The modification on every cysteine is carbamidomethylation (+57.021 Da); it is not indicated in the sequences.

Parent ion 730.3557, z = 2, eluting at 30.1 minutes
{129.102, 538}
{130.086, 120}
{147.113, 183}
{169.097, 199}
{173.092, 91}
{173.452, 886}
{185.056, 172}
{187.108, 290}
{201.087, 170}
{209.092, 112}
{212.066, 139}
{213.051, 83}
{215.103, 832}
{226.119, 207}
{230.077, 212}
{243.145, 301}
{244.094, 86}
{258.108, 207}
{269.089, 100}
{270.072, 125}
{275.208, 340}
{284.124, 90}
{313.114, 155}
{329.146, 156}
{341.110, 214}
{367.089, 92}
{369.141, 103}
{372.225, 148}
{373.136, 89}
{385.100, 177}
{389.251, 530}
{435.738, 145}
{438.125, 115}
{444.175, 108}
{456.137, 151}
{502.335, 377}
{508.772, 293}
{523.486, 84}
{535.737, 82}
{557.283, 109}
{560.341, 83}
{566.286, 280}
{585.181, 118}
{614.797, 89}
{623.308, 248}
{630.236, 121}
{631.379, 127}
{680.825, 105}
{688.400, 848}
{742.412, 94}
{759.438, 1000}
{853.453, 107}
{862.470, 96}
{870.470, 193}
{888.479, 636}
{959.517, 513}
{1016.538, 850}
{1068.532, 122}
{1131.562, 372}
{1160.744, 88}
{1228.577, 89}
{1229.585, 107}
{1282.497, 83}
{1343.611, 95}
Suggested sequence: VDNN(deam)GAEAGEINKK, probability 99%
Calculated mass: 1458.6951 Da; Precursor mass error: +1.2 ppm; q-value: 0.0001; From protein: Fusobacterium outer membrane protein family (HMPREF0397_1154, D5RD69); Residues: 638-651; Protein's organism: Fusobacterium nucleatum; Observed mass: 1458.697 Da; Order taken from the database: none
Ions assigned: y1-H2O 129.102, y1-NH3 130.086, y1 147.113, int(AE-CO) 173.092, a2 187.108, int(AE) 201.087, b2 215.103, int(DN) 230.077, int(NK) 243.145, int(N(deam)GA) 244.094, int(GAE) 258.108, y2 275.208, b3 329.146, y3-NH3 372.225, int(N(deam)GAE) 373.136, y3 389.251, y8-H2O²⁺ 435.738, b4 444.175, y4 502.335, y10²⁺ 508.772, y11-H2O²⁺ 557.283, y11²⁺ 566.286, y12-NH3²⁺ 614.797, y12²⁺ 623.308, y5 631.379, y13²⁺ 680.825, y6 688.400, y7-NH3 742.412, y7 759.438, y8-H2O 870.470, y8 888.479, y9 959.517, y10 1016.538, y11 1131.562, y12-NH3 1228.577, y12-NH3 M+1 1229.585, y13-NH3 1343.611

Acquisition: Sample source (organism): Fusobacterium nucleatum subsp. nucleatum ATCC 23726. Sample details: strain: ATCC 23726; material: cells; genome: NZ_CP028109.1. Digestion: trypsin. How were the spectra acquired? On Orbitrap Fusion, using HCD.